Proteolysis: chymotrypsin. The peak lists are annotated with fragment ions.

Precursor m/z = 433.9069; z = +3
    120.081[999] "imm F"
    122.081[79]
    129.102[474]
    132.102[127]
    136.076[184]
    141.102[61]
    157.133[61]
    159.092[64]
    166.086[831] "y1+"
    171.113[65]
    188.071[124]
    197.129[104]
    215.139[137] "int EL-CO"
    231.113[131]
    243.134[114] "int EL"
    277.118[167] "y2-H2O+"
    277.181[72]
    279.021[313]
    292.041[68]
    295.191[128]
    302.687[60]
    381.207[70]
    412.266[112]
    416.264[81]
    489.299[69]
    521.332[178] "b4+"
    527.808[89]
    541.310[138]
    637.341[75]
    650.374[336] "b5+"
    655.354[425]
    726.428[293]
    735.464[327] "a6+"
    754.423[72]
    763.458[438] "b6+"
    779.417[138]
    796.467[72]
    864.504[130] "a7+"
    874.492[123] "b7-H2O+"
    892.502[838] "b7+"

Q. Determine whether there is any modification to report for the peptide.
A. No.

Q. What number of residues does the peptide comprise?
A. It has 10 residues.

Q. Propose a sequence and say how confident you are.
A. KRVHELEIEF
Match confidence: very high

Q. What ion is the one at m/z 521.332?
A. The ion b4+ accounts for m/z 521.332: the first 4 residues (KRVH), charge 1+.

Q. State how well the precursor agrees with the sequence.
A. The m/z calculates to 433.9067, so the error is +0.4 ppm.